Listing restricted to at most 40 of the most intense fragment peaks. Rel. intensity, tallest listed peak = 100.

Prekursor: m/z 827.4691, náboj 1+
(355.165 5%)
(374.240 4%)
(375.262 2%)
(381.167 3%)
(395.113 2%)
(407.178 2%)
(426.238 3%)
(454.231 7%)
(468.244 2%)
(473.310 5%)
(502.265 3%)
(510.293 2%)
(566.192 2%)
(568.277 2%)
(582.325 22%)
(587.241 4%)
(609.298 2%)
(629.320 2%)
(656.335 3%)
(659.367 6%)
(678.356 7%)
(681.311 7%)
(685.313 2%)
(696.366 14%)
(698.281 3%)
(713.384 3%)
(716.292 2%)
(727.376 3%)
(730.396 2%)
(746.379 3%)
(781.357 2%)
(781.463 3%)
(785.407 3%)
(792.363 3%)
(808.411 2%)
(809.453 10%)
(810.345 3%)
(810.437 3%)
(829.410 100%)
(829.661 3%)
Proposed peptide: PAADVKNI, 0.99
Elemental formula: C36H62N10O12; Theoretical neutral mass: 826.4549 Da; Explained intensity: 35%; Backbone bonds with an ion: 6 of 7; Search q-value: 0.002; Protein match: Vacuolar protein sorting-associated protein 33A (VPS33A, Q96AX1); Location: 72-79; Measured neutral mass: 826.462 Da
Ions assigned:
(355.165 5%) <b4>
(374.240 4%) <y3>
(375.262 2%) <?>
(381.167 3%) <?>
(395.113 2%) <?>
(407.178 2%) <?>
(426.238 3%) <a5>
(454.231 7%) <b5>
(468.244 2%) <?>
(473.310 5%) <y4>
(502.265 3%) <?>
(510.293 2%) <?>
(566.192 2%) <?>
(568.277 2%) <?>
(582.325 22%) <b6>
(587.241 4%) <?>
(609.298 2%) <?>
(629.320 2%) <?>
(656.335 3%) <?>
(659.367 6%) <y6>
(678.356 7%) <b7-H2O>
(681.311 7%) <?>
(685.313 2%) <?>
(696.366 14%) <b7>
(698.281 3%) <?>
(713.384 3%) <y7-NH3>
(716.292 2%) <?>
(727.376 3%) <?>
(730.396 2%) <y7>
(746.379 3%) <?>
(781.357 2%) <?>
(781.463 3%) <?>
(785.407 3%) <?>
(792.363 3%) <?>
(808.411 2%) <?>
(809.453 10%) <precursor-H2O>
(810.345 3%) <?>
(810.437 3%) <precursor-NH3>
(829.410 100%) <?>
(829.661 3%) <?>

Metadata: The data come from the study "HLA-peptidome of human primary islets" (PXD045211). The sample analysed here came from Homo sapiens. Recorded for this sample: material: pancreatic islets; clinical group: non-diabetic donor; treatment: none (untreated); extract: HLA class I-bound peptides (W6/32 immunoprecipitation). These peptides were analyzed without prior protease digestion. Spectra from timsTOF SCP.